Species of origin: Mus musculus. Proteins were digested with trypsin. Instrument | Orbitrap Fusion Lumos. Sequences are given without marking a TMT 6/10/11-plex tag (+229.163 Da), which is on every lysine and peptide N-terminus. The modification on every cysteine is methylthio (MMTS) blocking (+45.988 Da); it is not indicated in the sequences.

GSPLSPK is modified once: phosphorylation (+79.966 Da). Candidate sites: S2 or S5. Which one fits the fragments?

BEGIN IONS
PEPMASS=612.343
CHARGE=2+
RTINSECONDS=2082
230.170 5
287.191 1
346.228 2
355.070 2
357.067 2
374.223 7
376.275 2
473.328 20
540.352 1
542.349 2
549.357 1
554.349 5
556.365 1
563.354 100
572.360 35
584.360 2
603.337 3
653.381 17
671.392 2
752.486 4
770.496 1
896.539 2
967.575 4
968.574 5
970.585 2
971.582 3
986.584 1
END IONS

The modification is placed on S5, which gives GSPLS(+79.97)PK. Ion(s) b2 at 374.223 and b4 at 584.360: match for S5, no match for S2.

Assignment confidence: secure
Peak annotations:
230.170,cleaved tag
287.191,b1
346.228,a2
374.223,b2
376.275,y1
473.328,y2
542.349,y3-98
556.365,a4
563.354,p-98(2+)
584.360,b4
603.337,p-18(2+)
653.381,b5-98
752.486,y5-98